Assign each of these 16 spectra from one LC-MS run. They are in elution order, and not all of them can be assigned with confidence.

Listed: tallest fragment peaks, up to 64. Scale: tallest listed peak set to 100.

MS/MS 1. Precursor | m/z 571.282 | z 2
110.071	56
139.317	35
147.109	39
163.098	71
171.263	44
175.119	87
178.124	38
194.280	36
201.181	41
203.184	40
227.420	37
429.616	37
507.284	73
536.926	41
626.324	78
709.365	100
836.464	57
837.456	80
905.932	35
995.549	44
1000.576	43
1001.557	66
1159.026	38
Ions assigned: none
Candidates: no confident match

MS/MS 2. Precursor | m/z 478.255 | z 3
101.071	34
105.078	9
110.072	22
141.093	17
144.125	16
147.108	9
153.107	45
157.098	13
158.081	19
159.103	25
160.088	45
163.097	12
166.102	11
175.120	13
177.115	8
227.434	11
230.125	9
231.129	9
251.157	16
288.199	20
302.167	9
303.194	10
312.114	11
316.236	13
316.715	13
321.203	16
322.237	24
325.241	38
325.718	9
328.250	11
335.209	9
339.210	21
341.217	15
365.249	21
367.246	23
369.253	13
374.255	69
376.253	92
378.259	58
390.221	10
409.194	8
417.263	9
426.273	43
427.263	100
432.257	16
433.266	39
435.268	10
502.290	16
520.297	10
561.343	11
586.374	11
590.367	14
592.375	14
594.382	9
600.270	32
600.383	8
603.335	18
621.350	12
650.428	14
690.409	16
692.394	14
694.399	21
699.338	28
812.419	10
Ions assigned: none
Candidates: not identified

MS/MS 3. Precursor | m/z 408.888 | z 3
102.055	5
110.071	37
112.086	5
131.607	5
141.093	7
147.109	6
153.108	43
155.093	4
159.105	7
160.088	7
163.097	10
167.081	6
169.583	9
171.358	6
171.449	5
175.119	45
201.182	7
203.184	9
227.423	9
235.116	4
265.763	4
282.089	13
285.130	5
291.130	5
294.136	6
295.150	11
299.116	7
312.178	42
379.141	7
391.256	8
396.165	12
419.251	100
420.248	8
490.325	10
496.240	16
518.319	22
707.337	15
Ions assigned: none
Candidates: unassigned

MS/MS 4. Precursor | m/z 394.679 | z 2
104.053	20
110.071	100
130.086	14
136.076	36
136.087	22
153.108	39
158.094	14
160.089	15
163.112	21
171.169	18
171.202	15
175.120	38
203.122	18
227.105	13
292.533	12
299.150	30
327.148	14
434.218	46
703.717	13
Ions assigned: none
Candidates: unassigned

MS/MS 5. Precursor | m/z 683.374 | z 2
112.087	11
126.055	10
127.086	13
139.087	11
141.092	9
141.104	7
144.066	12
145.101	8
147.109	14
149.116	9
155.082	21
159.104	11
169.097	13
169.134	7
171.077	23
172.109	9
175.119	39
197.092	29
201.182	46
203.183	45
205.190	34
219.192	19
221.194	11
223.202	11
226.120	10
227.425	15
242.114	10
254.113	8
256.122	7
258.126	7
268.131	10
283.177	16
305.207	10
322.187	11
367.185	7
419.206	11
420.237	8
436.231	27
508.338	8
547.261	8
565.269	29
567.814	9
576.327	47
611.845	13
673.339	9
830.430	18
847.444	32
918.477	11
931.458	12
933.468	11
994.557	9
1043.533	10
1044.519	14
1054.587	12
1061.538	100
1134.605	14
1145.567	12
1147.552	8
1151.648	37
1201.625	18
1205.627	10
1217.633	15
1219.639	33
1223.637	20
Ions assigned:
  112.087 imm R-17
  144.066 b1
  175.119 y1
  197.092 b2-18
  226.120 int. APG
  322.187 y2
  419.206 y3-17
  436.231 y3
  547.261 y4-18
  565.269 y4
  567.814 y7-17(2+)
  576.327 y7(2+)
  611.845 y8(2+)
  1054.587 y6
  1151.648 y7
Candidates:
1. [+42.0106]-TAPGK[+304.2054]ENFR (very high, 98%)
Formula: C53[13C]7H96N17[15N]O18
Order not shown by the fragments: G4-K5

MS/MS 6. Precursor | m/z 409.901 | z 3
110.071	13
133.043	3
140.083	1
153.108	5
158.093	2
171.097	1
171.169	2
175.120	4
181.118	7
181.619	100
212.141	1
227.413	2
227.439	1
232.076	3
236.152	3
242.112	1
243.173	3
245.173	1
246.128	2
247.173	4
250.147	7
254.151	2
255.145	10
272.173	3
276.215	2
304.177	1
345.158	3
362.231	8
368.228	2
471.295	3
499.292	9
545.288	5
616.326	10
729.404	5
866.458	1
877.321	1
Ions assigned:
  110.071 imm H
  133.043 imm C(cam)
  158.093 y1-17
  175.120 y1
  250.147 b2(2+)
  345.158 int. LC[+57.0215]A
  362.231 b1
  471.295 a2
  499.292 b2
  729.404 y6
  866.458 y7
Candidates:
1. [+304.2054]-GHPLLC[+57.0215]AR (very low, 25%)

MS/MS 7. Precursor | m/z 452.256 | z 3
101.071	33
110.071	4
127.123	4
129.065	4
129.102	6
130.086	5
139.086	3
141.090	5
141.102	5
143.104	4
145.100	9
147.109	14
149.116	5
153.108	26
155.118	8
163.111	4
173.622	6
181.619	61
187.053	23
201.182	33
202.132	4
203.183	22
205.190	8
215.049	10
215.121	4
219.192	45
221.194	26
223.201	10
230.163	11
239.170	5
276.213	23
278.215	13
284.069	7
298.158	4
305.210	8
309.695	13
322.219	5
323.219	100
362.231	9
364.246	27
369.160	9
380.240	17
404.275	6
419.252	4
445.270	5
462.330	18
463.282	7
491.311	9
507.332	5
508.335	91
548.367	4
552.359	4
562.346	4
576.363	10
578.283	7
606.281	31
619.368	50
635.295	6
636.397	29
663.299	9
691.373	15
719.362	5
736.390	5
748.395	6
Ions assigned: none
Candidates: none found

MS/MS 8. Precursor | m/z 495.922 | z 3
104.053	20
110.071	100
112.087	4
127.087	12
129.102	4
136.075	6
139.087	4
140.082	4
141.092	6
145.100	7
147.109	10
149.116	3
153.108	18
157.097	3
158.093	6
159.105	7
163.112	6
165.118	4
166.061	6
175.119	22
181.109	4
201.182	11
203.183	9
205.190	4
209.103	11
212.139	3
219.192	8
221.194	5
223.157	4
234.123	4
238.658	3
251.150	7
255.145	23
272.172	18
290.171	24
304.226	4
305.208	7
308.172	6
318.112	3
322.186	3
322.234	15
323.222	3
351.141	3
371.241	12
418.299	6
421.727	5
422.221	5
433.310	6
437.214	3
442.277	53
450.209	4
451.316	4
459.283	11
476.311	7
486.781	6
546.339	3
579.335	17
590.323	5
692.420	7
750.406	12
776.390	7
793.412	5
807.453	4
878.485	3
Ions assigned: none
Candidates: unassigned

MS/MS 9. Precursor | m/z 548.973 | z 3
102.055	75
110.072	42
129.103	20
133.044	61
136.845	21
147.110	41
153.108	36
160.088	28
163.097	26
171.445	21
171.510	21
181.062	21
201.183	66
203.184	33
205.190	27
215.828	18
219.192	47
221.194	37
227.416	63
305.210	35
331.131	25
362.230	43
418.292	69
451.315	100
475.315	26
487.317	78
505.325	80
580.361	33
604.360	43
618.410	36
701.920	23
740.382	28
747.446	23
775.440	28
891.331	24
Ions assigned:
  102.055 imm E
  133.044 imm C(cam)
  305.210 tag ion
  418.292 b1
  451.315 y1
  487.317 b2-18
  505.325 b2
  580.361 y2
  618.410 b3
  740.382 y3
  747.446 b4
Candidates:
1. [+304.2054]-ISIESAC[+57.0215]EK[+304.2054] (high, 95%)
Formula: C56[13C]14H121N17[15N]2O23S
Order not shown by the fragments: S5-A6

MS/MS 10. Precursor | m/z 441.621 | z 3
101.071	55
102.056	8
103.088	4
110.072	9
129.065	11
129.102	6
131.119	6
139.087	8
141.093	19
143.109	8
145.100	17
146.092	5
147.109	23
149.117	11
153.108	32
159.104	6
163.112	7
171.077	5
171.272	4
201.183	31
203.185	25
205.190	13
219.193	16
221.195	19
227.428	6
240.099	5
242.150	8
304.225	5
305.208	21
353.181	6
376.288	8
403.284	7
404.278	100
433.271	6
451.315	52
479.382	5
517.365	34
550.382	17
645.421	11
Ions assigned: none
Candidates: no reliable match

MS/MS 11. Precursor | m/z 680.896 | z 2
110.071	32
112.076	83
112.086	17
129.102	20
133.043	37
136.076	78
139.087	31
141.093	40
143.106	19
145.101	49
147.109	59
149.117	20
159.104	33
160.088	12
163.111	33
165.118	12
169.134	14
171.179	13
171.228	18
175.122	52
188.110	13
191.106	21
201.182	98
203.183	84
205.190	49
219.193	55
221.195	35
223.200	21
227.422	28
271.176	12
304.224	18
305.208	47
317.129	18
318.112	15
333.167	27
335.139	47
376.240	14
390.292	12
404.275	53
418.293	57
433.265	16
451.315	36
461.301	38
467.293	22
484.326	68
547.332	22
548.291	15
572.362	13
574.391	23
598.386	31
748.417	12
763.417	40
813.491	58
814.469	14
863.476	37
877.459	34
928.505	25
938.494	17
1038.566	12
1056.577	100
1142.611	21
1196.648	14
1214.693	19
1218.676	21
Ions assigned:
  175.122 y1
  271.176 y2-17
  433.265 b1
  467.293 y4-17
  484.326 y4
  548.291 b2
  748.417 b4
  813.491 y7
  877.459 b5
  928.505 y8
Candidates:
1. [+304.2054]-QDSLEPVLR (low, 45%)

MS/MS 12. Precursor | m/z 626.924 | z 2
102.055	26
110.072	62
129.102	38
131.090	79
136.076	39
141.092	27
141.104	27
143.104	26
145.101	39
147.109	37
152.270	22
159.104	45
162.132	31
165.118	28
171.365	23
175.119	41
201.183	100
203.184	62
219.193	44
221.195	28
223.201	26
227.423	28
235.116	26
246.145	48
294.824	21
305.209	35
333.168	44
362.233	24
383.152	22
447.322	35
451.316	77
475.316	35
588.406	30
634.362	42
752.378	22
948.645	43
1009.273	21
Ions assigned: none
Candidates: no reliable match

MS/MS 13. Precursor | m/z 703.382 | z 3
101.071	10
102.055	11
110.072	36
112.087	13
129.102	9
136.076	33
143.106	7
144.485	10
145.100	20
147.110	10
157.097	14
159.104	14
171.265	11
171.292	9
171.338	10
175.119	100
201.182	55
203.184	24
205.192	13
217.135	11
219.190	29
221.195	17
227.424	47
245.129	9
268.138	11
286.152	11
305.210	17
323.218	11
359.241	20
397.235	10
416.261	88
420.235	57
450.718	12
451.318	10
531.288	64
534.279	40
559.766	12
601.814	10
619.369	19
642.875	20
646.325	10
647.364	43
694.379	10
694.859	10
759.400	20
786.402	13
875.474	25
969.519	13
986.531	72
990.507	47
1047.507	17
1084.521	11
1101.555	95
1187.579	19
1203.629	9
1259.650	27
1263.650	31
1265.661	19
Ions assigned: none
Candidates: unknown
Some peaks fit a peptide that may have been co-isolated: [+304.2054]-DNLLDDLQR/2 at m/z 703.38, with y1 175.119, y3 416.261, y4 531.288, b2 534.279, b3 647.364, y6 759.400, b5 875.474, y8 986.531, b6 990.507

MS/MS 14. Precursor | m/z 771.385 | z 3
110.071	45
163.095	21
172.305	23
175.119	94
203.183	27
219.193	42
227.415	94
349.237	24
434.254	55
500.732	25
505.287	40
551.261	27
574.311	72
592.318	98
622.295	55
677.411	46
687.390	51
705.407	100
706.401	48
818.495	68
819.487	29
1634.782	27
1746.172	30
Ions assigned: none
Candidates: unidentified

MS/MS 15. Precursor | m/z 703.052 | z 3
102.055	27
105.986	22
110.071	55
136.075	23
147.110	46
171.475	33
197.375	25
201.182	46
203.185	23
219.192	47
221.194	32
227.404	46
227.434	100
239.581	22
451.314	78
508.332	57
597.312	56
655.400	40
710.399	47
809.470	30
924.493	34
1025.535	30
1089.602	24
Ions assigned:
  102.055 imm E
  136.075 imm Y
  451.314 y1
  508.332 y2
  597.312 b2
  655.400 y3
  710.399 b3
  809.470 b4
  924.493 b5
  1025.535 b6
Candidates:
1. [+304.2054]-YEIVDTLGEGAFGK[+304.2054] (very high, 98%)
Formula: C82[13C]14H151N21[15N]2O29
Order not shown by the fragments: Y1-E2, L7-A11

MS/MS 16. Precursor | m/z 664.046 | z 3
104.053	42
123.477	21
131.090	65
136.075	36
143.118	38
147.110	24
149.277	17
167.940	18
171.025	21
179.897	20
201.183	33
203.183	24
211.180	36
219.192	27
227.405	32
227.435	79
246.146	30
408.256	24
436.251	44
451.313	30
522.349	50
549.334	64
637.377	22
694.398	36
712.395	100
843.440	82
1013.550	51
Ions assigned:
  104.053 imm M
  136.075 imm Y
  408.256 a1
  436.251 b1
  451.313 y1
  522.349 y2
  549.334 b2
  637.377 y3
  694.398 y4
  712.395 b3
  843.440 b4
  1013.550 b6
Candidates:
1. [+304.2054]-MLYMIGLGLGDAK[+304.2054] (very high, 99%)
Formula: C76[13C]14H152N20[15N]2O23S2
Order not shown by the fragments: I5-G6, L7-L9

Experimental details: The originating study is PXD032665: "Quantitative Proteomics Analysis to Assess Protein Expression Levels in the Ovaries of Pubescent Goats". The sample is from Capra hircus. Sample conditions: strain: Anhui white goat; material: ovary; itraq mix: prepubertal and pubertal ovaries. Proteins were cut into peptides with trypsin. Instrument for these spectra: Q Exactive HF.